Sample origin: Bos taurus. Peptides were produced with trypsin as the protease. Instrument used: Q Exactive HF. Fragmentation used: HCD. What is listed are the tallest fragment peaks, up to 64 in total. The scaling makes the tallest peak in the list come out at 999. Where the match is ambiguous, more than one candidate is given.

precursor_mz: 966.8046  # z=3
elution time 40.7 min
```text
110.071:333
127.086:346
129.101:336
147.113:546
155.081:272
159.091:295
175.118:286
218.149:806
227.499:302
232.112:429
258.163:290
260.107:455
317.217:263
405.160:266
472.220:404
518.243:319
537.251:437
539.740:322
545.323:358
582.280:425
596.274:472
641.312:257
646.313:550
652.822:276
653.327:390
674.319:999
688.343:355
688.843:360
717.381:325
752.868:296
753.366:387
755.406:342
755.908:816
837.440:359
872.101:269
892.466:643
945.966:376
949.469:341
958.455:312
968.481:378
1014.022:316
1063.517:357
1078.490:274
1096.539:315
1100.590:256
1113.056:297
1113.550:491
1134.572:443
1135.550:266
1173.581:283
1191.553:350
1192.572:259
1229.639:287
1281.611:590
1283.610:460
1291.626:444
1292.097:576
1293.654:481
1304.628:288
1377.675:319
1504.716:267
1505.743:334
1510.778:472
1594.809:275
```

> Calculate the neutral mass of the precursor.
2897.392 Da, which is the difference m/z − 1.00728 multiplied by 3.

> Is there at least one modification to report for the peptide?
Yes. To be listed: carbamidomethylation on C8.

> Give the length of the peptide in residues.
26 residues long.

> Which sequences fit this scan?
{"WVGGHHPC(cam)FIIAEIGQNHQGDLDVAK": "99%"}

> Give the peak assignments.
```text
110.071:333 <immonium H>
127.086:346 <?>
129.101:336 <y1-H2O>
147.113:546 <y1>
155.081:272 <?>
159.091:295 <immonium W>
175.118:286 <?>
218.149:806 <y2>
227.499:302 <?>
232.112:429 <?>
258.163:290 <a2>
260.107:455 <?>
317.217:263 <y3>
405.160:266 <internal-PC(cam)F>
472.220:404 <?>
518.243:319 <internal-PC(cam)FI>
537.251:437 <b5>
539.740:322 <b9 2+>
545.323:358 <y5>
582.280:425 <?>
596.274:472 <b10 2+>
641.312:257 <y12 2+>
646.313:550 <?>
652.822:276 <b11 2+>
653.327:390 <b11 2+ 13C>
674.319:999 <b6>
688.343:355 <b12 2+>
688.843:360 <y13-H2O 2+>
717.381:325 <y7>
752.868:296 <b13 2+>
753.366:387 <b7-H2O>
755.406:342 <?>
755.908:816 <?>
837.440:359 <?>
872.101:269 <?>
892.466:643 <?>
945.966:376 <?>
949.469:341 <?>
958.455:312 <?>
968.481:378 <?>
1014.022:316 <?>
1063.517:357 <?>
1078.490:274 <?>
1096.539:315 <y10>
1100.590:256 <?>
1113.056:297 <y20 2+>
1113.550:491 <y20 2+ 13C>
1134.572:443 <?>
1135.550:266 <?>
1173.581:283 <?>
1191.553:350 <b10>
1192.572:259 <?>
1229.639:287 <?>
1281.611:590 <y12>
1283.610:460 <?>
1291.626:444 <b23 2+>
1292.097:576 <?>
1293.654:481 <?>
1304.628:288 <b11>
1377.675:319 <y13-NH3>
1504.716:267 <b13>
1505.743:334 <y14-H2O>
1510.778:472 <?>
1594.809:275 <y15>
```

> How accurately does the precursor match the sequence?
A theoretical m/z of 966.8083 puts the error at -3.8 ppm.

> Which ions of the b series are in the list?
b5, b6, b9, b10, b11, b12, b13 and b23.

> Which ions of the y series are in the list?
y1, y2, y3, y5, y7, y10, y12, y15 and y20.

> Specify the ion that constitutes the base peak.
m/z 674.319 is b6: the first 6 residues (WVGGHH), charge 1+.